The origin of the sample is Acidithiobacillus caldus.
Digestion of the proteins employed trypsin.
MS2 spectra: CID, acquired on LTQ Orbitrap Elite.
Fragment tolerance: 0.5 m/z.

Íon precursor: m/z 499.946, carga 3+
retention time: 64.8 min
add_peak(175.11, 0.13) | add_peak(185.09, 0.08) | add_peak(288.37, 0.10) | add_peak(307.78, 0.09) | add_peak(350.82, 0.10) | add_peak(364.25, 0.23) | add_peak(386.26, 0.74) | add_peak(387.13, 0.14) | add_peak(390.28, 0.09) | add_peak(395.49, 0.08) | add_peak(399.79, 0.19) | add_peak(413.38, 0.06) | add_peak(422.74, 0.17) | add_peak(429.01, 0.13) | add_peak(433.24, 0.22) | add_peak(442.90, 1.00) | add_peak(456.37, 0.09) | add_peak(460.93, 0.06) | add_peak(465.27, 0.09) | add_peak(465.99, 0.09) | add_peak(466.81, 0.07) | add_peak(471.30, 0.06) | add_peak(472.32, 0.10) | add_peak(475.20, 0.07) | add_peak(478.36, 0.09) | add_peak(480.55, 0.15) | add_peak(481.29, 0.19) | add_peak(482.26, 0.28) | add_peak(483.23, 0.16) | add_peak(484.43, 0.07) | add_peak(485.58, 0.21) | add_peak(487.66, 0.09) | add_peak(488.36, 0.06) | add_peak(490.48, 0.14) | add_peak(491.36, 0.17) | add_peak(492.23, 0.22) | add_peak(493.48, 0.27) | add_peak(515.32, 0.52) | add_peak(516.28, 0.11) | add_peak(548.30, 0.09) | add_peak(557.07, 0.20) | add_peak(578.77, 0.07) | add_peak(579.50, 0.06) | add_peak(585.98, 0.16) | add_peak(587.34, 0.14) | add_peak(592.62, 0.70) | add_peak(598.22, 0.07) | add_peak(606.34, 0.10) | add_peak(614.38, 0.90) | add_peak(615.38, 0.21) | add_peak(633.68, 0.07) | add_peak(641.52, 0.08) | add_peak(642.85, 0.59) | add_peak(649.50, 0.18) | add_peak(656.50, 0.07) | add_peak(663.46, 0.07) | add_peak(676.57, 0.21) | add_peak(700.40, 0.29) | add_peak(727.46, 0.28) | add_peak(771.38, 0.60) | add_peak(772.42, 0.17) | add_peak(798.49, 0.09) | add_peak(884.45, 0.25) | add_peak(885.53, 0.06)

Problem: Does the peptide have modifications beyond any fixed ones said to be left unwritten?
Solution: No reportable modification.

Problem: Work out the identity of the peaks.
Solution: {"y4": 386.26, "y5": 515.32, "y6": 614.38, "y6^2": 307.78, "y7": 727.46, "y7^2": 364.25, "y8": 798.49, "y8^2": 399.79, "y9^2": 456.37, "y13^2": 641.52, "b6": 587.34, "b7": 700.40, "b7^2": 350.82, "b8": 771.38, "b9": 884.45, "b9^2": 442.90, "b11^2": 557.07, "b14^2": 676.57, "a5": 488.36, "b10^2 or y10^2": 492.23, "y4 iso1": 387.13, "y6 iso1": 615.38, "b8 iso1": 772.42, "b9 iso1": 885.53}

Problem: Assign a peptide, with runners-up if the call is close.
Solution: TDLDAALALVEPAAK
Match confidence: almost certain, 99%

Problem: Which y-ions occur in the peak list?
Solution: y4, y5, y6, y7, y8, y9 and y13.